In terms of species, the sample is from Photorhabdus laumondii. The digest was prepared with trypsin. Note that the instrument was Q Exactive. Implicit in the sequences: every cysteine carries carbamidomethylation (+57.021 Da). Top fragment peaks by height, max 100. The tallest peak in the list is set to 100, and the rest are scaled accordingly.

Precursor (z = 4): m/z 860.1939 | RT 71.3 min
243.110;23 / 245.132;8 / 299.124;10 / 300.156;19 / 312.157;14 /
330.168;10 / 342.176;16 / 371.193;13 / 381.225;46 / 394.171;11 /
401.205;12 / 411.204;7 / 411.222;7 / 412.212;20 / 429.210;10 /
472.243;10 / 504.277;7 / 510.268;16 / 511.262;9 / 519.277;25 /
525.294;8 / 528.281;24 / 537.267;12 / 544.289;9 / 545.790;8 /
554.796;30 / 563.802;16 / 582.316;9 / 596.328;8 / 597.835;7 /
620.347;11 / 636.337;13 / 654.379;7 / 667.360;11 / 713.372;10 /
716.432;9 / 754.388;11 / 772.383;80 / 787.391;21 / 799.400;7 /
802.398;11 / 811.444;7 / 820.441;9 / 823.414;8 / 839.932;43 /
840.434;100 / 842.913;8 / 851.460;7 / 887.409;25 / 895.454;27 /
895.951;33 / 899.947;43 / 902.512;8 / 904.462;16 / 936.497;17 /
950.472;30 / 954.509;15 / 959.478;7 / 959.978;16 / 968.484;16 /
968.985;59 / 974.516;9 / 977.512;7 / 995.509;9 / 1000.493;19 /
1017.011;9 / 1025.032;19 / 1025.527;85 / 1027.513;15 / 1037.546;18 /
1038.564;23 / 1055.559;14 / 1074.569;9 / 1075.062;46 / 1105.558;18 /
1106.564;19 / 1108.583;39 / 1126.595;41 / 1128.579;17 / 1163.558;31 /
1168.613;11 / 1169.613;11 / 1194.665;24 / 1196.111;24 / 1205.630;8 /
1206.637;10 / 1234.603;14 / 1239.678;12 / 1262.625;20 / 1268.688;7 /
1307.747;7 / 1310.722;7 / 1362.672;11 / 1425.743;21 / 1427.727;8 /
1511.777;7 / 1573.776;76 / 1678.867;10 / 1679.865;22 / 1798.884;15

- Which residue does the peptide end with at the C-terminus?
  Lysine, K.

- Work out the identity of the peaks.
  - 381.225: y3 +PHK
- 544.289: y4 +Y
- 772.383: y6 +PM
- 887.409: y7 +D
- 1000.493: y8 +L
- 1163.558: y9 +Y
- 1262.625: y10 +V
- 1573.776: y13 +PDV
- 787.391: y13 2+
- 1798.884: y15 +PQ
- 899.947: y15 2+
- 950.472: y16 2+ +T
- 895.454: y24 3+
- 596.328: b5
- 667.360: b6 +A
- 754.388: b7 +S
- 954.509: b9 +SI
- 1055.559: b10 +T
- 528.281: b10 2+
- 1126.595: b11 +A
- 563.802: b11 2+
- 1239.678: b12 +L
- 620.347: b12 2+
- 1310.722: b13 +A
- 1425.743: b14 +D
- 713.372: b14 2+
- 820.441: b16 2+ +IT
- 842.913: y14-NH3 2+
- 823.414: b8-H2O
- 412.212: b8-H2O 2+
- 936.497: b9-H2O
- 1037.546: b10-H2O
- 519.277: b10-H2O 2+
- 1108.583: b11-H2O
- 554.796: b11-H2O 2+
- 811.444: b16-H2O 2+
- 300.156: int. LAD
- 312.157: int. PDV
- 330.168: int. DIT
- 371.193: int. ALAD
- 401.205: int. ADIT
- 411.222: int. PDVV
- 537.267: int. PQPDV
- 636.337: int. PQPDVV
- 1038.564: b10-H2O isotope

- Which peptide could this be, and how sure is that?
  MTLLHASSITALADITPQPDVVYLDPMYPHK
Confidence in the match: 99%
Likely also present: SVGGQVIEQPANEVEHWLVETVR/3 at m/z 859.44, with b5 429.210, y4 504.277, y6 716.432, y7 902.512, b10 995.509, y9 1168.613, y14 1678.867